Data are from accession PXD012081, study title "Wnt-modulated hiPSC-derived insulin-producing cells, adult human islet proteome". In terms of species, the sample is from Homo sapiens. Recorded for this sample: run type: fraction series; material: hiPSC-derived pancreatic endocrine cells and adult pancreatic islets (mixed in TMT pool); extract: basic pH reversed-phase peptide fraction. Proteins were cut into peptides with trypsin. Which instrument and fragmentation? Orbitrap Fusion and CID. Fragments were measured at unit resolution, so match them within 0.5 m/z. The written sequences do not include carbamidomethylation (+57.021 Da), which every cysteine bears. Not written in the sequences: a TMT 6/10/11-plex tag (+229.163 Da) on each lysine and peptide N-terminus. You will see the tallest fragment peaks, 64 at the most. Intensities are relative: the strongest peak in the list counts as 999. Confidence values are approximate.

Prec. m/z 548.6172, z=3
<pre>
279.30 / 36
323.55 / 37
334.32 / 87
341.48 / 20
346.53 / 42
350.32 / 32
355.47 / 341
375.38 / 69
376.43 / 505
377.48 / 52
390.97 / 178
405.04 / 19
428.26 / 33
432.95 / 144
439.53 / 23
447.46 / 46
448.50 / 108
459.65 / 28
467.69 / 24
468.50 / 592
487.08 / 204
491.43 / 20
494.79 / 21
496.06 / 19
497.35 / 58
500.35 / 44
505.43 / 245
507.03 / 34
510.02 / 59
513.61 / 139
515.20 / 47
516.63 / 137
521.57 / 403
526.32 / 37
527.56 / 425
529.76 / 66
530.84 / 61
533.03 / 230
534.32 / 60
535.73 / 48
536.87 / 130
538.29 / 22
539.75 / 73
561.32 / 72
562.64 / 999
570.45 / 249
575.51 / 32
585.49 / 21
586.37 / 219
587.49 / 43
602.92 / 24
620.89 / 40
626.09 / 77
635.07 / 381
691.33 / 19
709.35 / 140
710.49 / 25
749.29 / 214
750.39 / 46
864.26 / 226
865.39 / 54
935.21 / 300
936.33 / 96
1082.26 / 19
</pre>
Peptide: EQVYDAM(ox)GEK
Estimated confidence: 0.99
PTMs: oxidation on M7; Formula: C65[13C]8H116N14[15N]2O24S; Monoisotopic mass: 1642.8278 Da; Mass error: +1.2 ppm; Explained intensity: 68%; Cleavages seen: 8 of 9; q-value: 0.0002; From protein: Nuclear autoantigenic sperm protein (NASP, P49321); Position in protein: 145-154; Order not fixed by the main ion series: E1-Q2
Matched peaks:
y1 376.43
y2 505.43
y3 562.64
y4 709.35
y4(2+) 355.47
y5(2+) 390.97
y6(2+) 448.50
y7(2+) 529.76
b2 487.08
b3 586.37
b4 749.29
b5 864.26
b5(2+) 432.95
b6 935.21
b6(2+) 468.50
b9(2+) 635.07
b7-H2O(2+) 533.03
b8(2+) or y8-H2O(2+) 570.45
y1 isotope 377.48
b3 isotope 587.49
y4 isotope 710.49
b4 isotope 750.39
b5 isotope 865.39
b6 isotope 936.33